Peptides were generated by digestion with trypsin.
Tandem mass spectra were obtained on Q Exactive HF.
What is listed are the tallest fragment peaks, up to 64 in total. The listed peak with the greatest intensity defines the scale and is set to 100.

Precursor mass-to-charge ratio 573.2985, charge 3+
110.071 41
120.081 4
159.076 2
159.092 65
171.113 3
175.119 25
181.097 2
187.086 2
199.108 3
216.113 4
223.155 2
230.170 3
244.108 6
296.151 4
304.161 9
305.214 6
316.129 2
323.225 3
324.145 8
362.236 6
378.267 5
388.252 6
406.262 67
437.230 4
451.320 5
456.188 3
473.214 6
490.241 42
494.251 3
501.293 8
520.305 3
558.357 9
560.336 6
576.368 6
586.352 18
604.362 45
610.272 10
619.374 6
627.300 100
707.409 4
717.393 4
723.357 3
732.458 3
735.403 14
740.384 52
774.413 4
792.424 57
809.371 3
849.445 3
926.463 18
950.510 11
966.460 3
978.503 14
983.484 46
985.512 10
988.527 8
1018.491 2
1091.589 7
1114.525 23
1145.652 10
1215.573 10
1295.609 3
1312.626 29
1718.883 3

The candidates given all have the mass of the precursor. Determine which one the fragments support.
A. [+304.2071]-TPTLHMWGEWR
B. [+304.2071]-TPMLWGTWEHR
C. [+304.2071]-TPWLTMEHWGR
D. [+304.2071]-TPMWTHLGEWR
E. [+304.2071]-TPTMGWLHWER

E
Count of matched b and y ions: 7 for A, 6 for B, 4 for C, 5 for D and 16 for E.

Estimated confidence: high, 99%
Peak assignments: 110.071: imm(H); 159.092: imm(W); 171.113: PT-CO internal; 175.119: y(1); 181.097: PT-H2O internal; 199.108: PT internal; 216.113: GW-CO internal; 244.108: GW internal; 296.151: HW-CO internal; 304.161: y(2); 305.214: whole tag; 316.129: WE internal; 324.145: HW internal; 378.267: a(1); 406.262: b(1); 437.230: WLH internal; 473.214: y(3)-NH3; 490.241: y(3); 494.251: GWLH internal; 576.368: a(3); 586.352: b(3)-H2O; 604.362: b(3); 610.272: y(4)-NH3; 627.300: y(4); 707.409: a(4); 717.393: b(4)-H2O; 723.357: y(5)-NH3; 735.403: b(4); 740.384: y(5); 774.413: b(5)-H2O; 792.424: b(5); 926.463: y(6); 950.510: a(6); 966.460: y(7)-NH3; 978.503: b(6); 983.484: y(7); 1091.589: b(7); 1114.525: y(8); 1215.573: y(9); 1295.609: y(10)-NH3; 1312.626: y(10)